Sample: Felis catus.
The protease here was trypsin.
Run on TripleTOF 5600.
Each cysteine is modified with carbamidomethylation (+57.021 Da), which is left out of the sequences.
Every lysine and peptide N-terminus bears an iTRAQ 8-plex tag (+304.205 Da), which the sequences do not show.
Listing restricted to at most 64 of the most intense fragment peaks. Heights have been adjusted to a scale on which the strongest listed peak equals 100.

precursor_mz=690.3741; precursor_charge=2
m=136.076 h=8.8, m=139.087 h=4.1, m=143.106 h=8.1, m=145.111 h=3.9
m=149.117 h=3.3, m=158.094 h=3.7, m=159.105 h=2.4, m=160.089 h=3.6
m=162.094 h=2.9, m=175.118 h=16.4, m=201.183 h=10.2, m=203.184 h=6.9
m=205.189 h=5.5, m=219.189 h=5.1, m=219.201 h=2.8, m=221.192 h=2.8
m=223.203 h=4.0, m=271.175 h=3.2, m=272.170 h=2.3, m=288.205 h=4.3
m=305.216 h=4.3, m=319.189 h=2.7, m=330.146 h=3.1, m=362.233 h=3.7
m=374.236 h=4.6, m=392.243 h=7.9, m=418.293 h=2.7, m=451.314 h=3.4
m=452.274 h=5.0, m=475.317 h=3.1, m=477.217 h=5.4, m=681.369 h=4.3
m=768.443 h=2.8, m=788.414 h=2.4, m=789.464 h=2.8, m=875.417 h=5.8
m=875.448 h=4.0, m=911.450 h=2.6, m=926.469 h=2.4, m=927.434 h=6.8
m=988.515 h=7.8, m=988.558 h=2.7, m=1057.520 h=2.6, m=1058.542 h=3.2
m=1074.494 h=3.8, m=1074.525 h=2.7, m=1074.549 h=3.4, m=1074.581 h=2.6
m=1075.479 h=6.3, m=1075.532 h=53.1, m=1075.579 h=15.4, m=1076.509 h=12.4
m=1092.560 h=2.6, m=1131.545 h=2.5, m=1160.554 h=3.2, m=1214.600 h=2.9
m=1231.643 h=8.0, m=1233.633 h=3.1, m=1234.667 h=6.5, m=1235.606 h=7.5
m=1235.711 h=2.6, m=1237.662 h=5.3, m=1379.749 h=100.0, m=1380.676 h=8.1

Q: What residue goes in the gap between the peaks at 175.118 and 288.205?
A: The residue mass of leucine or isoleucine (L/I) is 113.084, which matches the gap of 113.087.

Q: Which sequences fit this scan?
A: SLSSYSYIR
Estimated probability: 98%

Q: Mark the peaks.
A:
| m/z | ion |
|---|---|
| 175.118 | y1 |
| 288.205 | y2 |
| 875.417 | y7 |
| 988.515 | y8 |
| 392.243 | b1 |
| 1092.560 | b7 |
| 158.094 | y1-NH3 |
| 271.175 | y2-NH3 |
| 1074.549 | b7-H2O |
| 681.369 | precursor-H2O++ |
| 1379.749 | precursor |
| 136.076 | imm Y |